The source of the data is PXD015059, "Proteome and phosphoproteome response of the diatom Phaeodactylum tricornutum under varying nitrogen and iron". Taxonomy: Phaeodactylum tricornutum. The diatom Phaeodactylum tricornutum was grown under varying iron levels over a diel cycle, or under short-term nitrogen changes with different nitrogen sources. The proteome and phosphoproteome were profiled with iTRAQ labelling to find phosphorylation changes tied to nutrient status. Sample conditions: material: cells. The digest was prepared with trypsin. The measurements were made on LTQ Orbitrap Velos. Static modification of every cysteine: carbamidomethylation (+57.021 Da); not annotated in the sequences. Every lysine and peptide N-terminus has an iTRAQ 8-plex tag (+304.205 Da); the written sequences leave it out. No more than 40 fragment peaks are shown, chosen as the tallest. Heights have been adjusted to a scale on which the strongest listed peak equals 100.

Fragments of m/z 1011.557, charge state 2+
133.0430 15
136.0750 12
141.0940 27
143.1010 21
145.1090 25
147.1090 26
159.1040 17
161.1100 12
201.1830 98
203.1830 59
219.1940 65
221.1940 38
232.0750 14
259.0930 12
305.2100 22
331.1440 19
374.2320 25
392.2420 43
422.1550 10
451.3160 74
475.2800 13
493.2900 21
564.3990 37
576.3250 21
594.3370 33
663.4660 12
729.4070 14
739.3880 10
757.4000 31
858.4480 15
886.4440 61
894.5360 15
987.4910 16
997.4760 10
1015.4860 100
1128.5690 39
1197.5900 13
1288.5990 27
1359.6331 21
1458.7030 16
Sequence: STTYEEICAVIK, 0.99
Modified residues: only the fixed ones | Chemical formula: C75[13C]14H148N20[15N]2O28S | Matched intensity: 63% | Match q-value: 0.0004 | From protein: Glyceraldehyde-3-phosphate dehydrogenase (GapC1, Q9M7R4) | Residues: 291-302 | Taxon: Phaeodactylum tricornutum
Explained peaks: [(133.0430, "Imm-C(cam)"), (136.0750, "Imm-Y"), (232.0750, "internal CA"), (259.0930, "internal EE"), (305.2100, "cleaved tag"), (331.1440, "internal CAV"), (392.2420, "b1"), (422.1550, "internal YEE"), (451.3160, "y1"), (475.2800, "b2-H2O"), (493.2900, "b2"), (564.3990, "y2"), (576.3250, "b3-H2O"), (594.3370, "b3"), (663.4660, "y3"), (729.4070, "a4"), (739.3880, "b4-H2O"), (757.4000, "b4"), (858.4480, "a5"), (886.4440, "b5"), (894.5360, "y5"), (987.4910, "a6"), (997.4760, "b6-H2O"), (1015.4860, "b6"), (1128.5690, "b7"), (1288.5990, "b8"), (1359.6331, "b9"), (1458.7030, "b10")]